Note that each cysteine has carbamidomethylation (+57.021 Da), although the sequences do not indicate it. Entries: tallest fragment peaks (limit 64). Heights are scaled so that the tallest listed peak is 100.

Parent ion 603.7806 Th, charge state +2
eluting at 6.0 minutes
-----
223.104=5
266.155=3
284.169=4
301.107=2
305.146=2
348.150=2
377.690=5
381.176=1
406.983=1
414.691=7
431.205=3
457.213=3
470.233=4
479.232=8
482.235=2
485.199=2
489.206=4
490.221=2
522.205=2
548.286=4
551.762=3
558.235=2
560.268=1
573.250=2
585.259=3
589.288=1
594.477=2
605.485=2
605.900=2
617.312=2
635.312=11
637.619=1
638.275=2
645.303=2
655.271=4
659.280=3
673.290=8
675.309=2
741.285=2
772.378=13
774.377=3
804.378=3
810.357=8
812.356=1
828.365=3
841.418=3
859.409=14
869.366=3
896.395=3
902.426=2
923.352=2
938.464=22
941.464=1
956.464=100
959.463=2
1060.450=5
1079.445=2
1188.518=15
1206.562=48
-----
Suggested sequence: SYPSHSTYHK
Confidence in the match: 0.99
Formula: C54H75N15O17 | Theoretical neutral mass: 1205.5465 Da | Error: +0.1 ppm | Share of listed intensity explained: 65% | Neutral mass: 1205.547 Da
Matched peaks: {"956.464": "y8", "1206.562": "parent", "938.464": "y8-18", "859.409": "y7", "772.378": "y6", "635.312": "y5", "377.690": "y6-18^2", "1060.450": "b9", "223.104": "a2", "284.169": "y2", "548.286": "y4", "659.280": "b6", "551.762": "y9-17^2", "348.150": "b3", "617.312": "y5-18", "560.268": "y9^2"}

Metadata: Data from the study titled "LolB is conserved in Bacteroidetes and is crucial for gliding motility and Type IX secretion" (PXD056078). This one is from Flavobacterium johnsoniae. For digestion, trypsin was used. Measurements were performed with timsTOF Pro as the instrument.